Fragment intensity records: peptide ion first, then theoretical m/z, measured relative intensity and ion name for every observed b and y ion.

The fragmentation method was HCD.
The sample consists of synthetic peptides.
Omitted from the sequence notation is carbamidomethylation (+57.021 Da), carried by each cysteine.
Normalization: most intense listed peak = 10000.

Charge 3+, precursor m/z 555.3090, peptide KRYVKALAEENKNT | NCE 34
<pre>
	120.066   3787 <y1>
	234.108   3484 <y2>
	338.219   5754 <b5^2+>
	373.737   8328 <b6^2+>
	430.279   10000 <b7^2+>
	448.267   1364 <b3>
	465.798   4545 <b8^2+>
	530.319   4848 <b9^2+>
	547.335   4090 <b4>
	594.840   3635 <b10^2+>
	605.289   1514 <y5>
	651.862   6664 <b11^2+>
	675.430   7271 <b5>
	715.909   8632 <b12^2+>
	746.467   7722 <b6>
	805.369   4090 <y7>
	859.551   1514 <b7>
	930.588   2121 <b8>
</pre>

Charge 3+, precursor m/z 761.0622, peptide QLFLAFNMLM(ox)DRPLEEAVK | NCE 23
<pre>
	147.113   200 <y1>
	242.150   2600 <b2>
	389.218   1600 <b3>
	502.302   600 <b4>
	528.788   200 <y9^2+>
	573.340   400 <b5>
	602.306   400 <y10^2+>
	658.848   800 <y11^2+>
	724.368   800 <y12^2+>
	781.389   3000 <y13^2+>
	854.923   8599 <y14^2+>
	890.442   10000 <y15^2+>
	946.984   3799 <y16^2+>
	1020.518   6802 <y17^2+>
	1077.060   200 <y18^2+>
</pre>

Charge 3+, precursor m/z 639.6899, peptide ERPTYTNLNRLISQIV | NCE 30
<pre>
	118.086   900 <y1>
	231.170   1000 <y2>
	286.151   200 <b2>
	374.685   100 <b6^2+>
	431.706   200 <b7^2+>
	488.248   100 <b8^2+>
	623.320   700 <b10^2+>
	647.315   300 <b5>
	679.862   1300 <b11^2+>
	736.404   2500 <b12^2+>
	779.920   1700 <b13^2+>
	843.950   10000 <b14^2+>
	862.405   400 <b7>
	900.492   1801 <b15^2+>
</pre>

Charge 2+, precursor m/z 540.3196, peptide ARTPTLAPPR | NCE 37
<pre>
	175.119   5400 <y1>
	228.146   3301 <b2>
	272.172   1100 <y2>
	329.193   1500 <b3>
	369.224   4800 <y3>
	376.227   1000 <y7^2+>
	440.262   2800 <y4>
	527.294   1300 <b5>
	553.346   2400 <y5>
	640.378   2200 <b6>
	654.393   1600 <y6>
	711.415   10000 <b7>
	751.446   9800 <y7>
	808.468   2700 <b8>
	852.494   5098 <y8>
</pre>

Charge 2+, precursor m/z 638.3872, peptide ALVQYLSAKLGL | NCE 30
<pre>
	132.102   800 <y1>
	185.128   10000 <b2>
	189.123   1500 <y2>
	284.197   4099 <b3>
	302.207   800 <y3>
	351.231   300 <y7^2+>
	412.255   1801 <b4>
	430.302   3701 <y4>
	487.787   4199 <b9^2+>
	496.792   800 <y9^2+>
	501.340   2700 <y5>
	546.327   600 <y10^2+>
	575.319   1899 <b5>
	588.372   7202 <y6>
	688.403   800 <b6>
	701.456   7100 <y7>
	775.435   400 <b7>
	864.519   8101 <y8>
	974.567   800 <b9>
	992.578   3301 <y9>
	1087.651   600 <b10>
	1091.646   1400 <y10>
	1144.672   300 <b11>
</pre>

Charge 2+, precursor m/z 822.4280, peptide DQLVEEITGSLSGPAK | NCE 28
<pre>
	147.113   3501 <y1>
	244.093   8999 <b2>
	315.203   700 <y3>
	357.177   10000 <b3>
	372.224   2300 <y4>
	456.245   2000 <b4>
	459.256   1600 <y5>
	572.340   700 <y6>
	585.288   1500 <b5>
	714.330   1700 <b6>
	716.394   4199 <y8>
	764.914   1100 <y15^2+>
	817.441   4900 <y9>
	928.462   1200 <b8>
	930.525   3000 <y10>
	1059.568   2800 <y11>
	1188.611   7402 <y12>
	1287.679   2400 <y13>
</pre>

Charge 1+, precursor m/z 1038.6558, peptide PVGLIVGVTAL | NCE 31
<pre>
	132.102   200 <y1>
	197.128   1400 <b2>
	254.150   3401 <b3>
	367.234   10000 <b4>
	480.318   8501 <b5>
	559.345   500 <y6>
	579.386   3401 <b6>
	636.408   4099 <b7>
	735.476   1500 <b8>
	836.524   600 <b9>
</pre>